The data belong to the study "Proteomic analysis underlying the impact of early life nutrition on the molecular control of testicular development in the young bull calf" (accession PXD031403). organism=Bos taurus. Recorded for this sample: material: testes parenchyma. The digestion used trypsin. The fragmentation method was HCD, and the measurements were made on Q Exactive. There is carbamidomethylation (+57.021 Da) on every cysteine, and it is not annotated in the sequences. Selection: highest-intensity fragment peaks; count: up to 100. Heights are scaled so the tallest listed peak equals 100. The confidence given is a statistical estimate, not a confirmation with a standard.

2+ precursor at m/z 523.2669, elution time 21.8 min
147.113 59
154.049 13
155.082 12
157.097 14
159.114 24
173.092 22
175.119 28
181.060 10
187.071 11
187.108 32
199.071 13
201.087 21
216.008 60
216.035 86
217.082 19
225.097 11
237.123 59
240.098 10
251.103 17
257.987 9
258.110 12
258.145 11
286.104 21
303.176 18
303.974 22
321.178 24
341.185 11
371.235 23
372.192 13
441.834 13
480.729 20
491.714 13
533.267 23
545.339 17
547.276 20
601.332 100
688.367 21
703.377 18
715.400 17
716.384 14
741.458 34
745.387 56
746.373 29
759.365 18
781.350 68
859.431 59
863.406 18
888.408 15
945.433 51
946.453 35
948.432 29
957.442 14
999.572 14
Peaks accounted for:
- y1, 175.119
- y5, 601.332
- y6, 688.367
- y7, 745.387
- y8, 859.431
- y9, 946.453
- b2, 187.108
- a2, 159.114
Likeliest peptide: VSNGSPSLER, probability 99%
Chemical formula: C42H72N14O17
Monoisotopic mass: 1044.5200 Da
Error: -0.7 ppm
Backbone bonds with an ion: 6 of 9
From protein: Cyclin-dependent kinase inhibitor 1B (CDKN1B, A6QLS3)
Location: 6-15
Protein's organism: Bos taurus
Residues the ladder does not order: P6-E9